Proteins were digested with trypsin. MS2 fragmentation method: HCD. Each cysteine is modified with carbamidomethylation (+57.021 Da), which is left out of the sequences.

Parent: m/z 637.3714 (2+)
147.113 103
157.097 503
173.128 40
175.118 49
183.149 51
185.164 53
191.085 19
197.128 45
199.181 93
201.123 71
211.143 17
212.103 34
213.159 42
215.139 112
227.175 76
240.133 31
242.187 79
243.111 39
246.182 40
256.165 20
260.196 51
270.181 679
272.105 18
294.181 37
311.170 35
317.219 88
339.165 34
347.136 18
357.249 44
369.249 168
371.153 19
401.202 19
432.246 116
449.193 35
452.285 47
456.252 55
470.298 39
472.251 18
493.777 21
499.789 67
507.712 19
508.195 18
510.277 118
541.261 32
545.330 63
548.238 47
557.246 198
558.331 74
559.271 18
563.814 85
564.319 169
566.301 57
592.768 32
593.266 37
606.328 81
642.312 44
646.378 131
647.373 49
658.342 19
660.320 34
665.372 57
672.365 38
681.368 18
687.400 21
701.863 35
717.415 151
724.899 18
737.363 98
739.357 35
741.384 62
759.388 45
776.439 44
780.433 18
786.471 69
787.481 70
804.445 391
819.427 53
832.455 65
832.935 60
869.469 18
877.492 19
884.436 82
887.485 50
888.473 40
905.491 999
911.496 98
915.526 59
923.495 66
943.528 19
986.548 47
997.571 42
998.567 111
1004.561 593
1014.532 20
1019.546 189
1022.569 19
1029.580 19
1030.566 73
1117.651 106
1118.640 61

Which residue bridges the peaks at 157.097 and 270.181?
The residue mass of leucine or isoleucine (L/I) is 113.084, which matches the gap of 113.084.

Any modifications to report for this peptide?
Yes. Mods: carbamylation on the N-terminus.

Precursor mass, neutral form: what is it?
A neutral mass of 1272.728 Da follows from (m/z − 1.00728) × 2.

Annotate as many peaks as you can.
[(147.113, "y1+ +K"), (246.182, "y2+ +V"), (317.219, "y3+ +A"), (432.246, "y4+ +D"), (545.330, "y5+ +L"), (646.378, "y6+ +T"), (717.415, "y7+ +A"), (804.445, "y8+ +S"), (905.491, "y9+ +T"), (1004.561, "y10+ +V"), (1117.651, "y11+ +I"), (157.097, "b1+ +(carb)-L"), (270.181, "b2+ +I"), (369.249, "b3+ +V"), (470.298, "b4+ +T"), (887.485, "y9-H2O+"), (888.473, "y9-NH3+"), (986.548, "y10-H2O+"), (493.777, "y10-H2O++"), (452.285, "b4-H2O+"), (242.187, "a2+"), (173.128, "internal VT-CO"), (185.164, "internal IV-CO"), (197.128, "internal TL-H2O"), (201.123, "internal VT"), (213.159, "internal IV"), (215.139, "internal TL"), (401.202, "internal ATLD")]

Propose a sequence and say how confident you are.
(carb)-LIVTSATLDAVK
Estimated confidence: 99%
Lower-ranked matches: nothing close
Further peaks fit a co-eluting peptide: ELNARPLEVFMCSVLK, charge 3, m/z 636.00; its peaks: y2+ 260.196, y5+ 606.328, b6+ 681.368, y7+ 884.436, b8+ 923.495, b9+ 1022.569